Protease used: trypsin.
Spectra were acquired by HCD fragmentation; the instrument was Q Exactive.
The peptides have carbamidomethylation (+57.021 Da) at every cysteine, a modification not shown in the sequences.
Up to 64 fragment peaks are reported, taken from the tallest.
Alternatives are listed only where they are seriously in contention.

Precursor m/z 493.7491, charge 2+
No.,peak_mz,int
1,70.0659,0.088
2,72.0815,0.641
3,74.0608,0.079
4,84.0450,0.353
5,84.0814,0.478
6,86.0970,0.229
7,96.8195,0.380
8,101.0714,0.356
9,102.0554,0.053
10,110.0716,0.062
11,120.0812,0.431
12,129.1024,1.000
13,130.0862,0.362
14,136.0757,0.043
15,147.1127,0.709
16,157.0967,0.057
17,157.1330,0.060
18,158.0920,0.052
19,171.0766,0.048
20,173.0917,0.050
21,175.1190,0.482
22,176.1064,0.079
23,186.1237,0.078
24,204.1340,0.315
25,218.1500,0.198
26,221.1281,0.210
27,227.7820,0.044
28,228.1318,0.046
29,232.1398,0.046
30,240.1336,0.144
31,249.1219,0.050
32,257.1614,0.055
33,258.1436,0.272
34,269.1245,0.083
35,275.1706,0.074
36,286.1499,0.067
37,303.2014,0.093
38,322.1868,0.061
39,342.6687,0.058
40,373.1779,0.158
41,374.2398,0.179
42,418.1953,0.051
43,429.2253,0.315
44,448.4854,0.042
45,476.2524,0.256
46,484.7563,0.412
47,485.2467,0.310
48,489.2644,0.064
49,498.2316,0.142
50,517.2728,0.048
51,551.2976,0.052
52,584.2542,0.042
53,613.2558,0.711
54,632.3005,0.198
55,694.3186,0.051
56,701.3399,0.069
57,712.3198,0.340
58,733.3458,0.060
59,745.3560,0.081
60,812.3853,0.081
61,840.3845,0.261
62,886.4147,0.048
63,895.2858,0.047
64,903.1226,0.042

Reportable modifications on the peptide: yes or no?
None to report.

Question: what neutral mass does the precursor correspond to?
Applying (m/z − 1.00728) × 2 yields 985.484 Da.

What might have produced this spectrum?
{"ERPDDVQK": 0.99}

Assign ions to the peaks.
147.1127 = y(1) | 275.1706 = y(2) | 374.2398 = y(3) | 489.2644 = y(4) | 701.3399 = y(6) | 429.2253 = y(7)^2 | 286.1499 = b(2) | 498.2316 = b(4) | 613.2558 = b(5) | 712.3198 = b(6) | 840.3845 = b(7) | 129.1024 = y(1)-18 | 130.0862 = y(1)-17 | 257.1614 = y(2)-18 | 258.1436 = y(2)-17 | 269.1245 = b(2)-17 | 694.3186 = b(6)-18 | 102.0554 = a(1) | 812.3853 = a(7) | 70.0659 = imm. P | 72.0815 = imm. V | 84.0450 = imm. E-18 | 84.0814 = imm. K-17 | 101.0714 = imm. Q

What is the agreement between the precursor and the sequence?
Error in ppm: +0.8 (calculated m/z 493.7487).

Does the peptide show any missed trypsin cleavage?
It has none.